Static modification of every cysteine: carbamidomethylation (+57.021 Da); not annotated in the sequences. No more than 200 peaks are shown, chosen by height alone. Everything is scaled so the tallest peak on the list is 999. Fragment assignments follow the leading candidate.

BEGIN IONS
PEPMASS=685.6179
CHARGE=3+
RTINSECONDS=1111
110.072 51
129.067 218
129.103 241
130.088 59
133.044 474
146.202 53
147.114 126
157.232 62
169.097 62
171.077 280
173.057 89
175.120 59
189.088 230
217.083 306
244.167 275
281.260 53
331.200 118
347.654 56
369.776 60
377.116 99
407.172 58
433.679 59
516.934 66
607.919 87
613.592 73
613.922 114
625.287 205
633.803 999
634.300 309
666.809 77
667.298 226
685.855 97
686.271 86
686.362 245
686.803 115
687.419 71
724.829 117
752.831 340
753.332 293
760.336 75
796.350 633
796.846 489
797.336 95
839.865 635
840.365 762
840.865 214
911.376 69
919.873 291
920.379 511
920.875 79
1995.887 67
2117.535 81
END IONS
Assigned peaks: y1 +K 147.114; y2 +P 244.167; y3 +S 331.200; y13++ 666.809; y15++ +GD 752.831; y16++ +S 796.350; y17++ +S 839.865; y18++ +C 919.873; y18+++ 613.592; b2 +TD 217.083; b3 +C 377.116; y1-H2O 129.103; y1-NH3 130.088; y18-NH3++ 911.376; a2 189.088; immonium C(cam) 133.044; y18+++ iso1 613.922; y15++ iso1 753.332; y16++ iso1 796.846; y17++ iso1 840.365; y17++ iso2 840.865; y18++ iso1 920.379; y18++ iso2 920.875
Top hit: TDCSSGDASRPSSDN(deam)ADSPK
Reliability: 90%
Molecular formula: C77H123N25O39S; Mass error: +9.1 ppm; Matched intensity: 61%; Source protein: Rho guanine nucleotide exchange factor 12 (ARHGEF12, Q9NZN5); Position in protein: 292-311; Species: Homo sapiens

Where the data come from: The biological material was derived from Homo sapiens. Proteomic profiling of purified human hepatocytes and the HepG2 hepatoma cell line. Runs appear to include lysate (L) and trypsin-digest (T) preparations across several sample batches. Sample conditions: method: Q Exactive, LC-MS/MS. The peptides result from digestion with trypsin. Fragmentation was carried out by HCD.